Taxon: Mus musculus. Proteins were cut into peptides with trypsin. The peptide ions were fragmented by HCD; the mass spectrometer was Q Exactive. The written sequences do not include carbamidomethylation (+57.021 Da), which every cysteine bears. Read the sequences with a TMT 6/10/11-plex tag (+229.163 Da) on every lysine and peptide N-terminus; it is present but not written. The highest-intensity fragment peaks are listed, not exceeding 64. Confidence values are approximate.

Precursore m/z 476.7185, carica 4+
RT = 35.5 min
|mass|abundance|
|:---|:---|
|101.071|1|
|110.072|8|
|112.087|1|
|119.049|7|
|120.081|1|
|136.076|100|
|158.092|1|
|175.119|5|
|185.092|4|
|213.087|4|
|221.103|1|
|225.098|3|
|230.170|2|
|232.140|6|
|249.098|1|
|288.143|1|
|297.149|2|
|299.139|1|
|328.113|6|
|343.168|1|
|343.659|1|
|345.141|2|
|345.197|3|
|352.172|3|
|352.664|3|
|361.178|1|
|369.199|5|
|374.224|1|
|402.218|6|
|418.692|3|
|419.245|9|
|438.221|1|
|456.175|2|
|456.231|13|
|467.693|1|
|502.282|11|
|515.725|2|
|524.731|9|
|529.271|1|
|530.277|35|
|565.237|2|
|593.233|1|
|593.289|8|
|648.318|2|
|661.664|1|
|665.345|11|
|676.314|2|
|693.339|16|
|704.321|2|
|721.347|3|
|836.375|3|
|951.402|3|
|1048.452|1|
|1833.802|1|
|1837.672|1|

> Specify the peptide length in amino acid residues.
It contains 14 residues.

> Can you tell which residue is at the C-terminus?
Arginine, written R.

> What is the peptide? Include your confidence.
DGQYYPDDQHSHGR, 99%

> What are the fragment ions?
y1 at 175.119, y2 at 232.140, y3 at 369.199, y4 at 456.231, y5 at 593.289, y5^2+ at 297.149, y6 at 721.347, y6^2+ at 361.178, y7 at 836.375, y7^2+ at 418.692, y8 at 951.402, y9 at 1048.452, y9^2+ at 524.731, b1 at 345.197, b2 at 402.218, b3 at 530.277, b4 at 693.339, y1-NH3 at 158.092, y3-NH3 at 352.172, y4-H2O at 438.221, y5-H2O^2+ at 288.143, y6-NH3 at 704.321, y6-NH3^2+ at 352.664, y8-NH3^2+ at 467.693, y9-H2O^2+ at 515.725, b4-NH3 at 676.314, a2 at 374.224, a3 at 502.282, a4 at 665.345, internal-PD-CO at 185.092, internal-PD at 213.087, internal-HS at 225.098, internal-PDD at 328.113, internal-PDDQ at 456.175, internal-PDDQH at 593.233, immonium Q at 101.071, immonium H at 110.072, immonium R-NH3 at 112.087, immonium Y at 136.076, intact tag at 230.170

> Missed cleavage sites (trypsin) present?
None.

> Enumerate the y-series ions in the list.
y1, y2, y3, y4, y5, y6, y7, y8 and y9.

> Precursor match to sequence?
Using the theoretical m/z of 476.7185, one obtains an error of +0.1 ppm.

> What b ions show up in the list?
b1, b2, b3 and b4.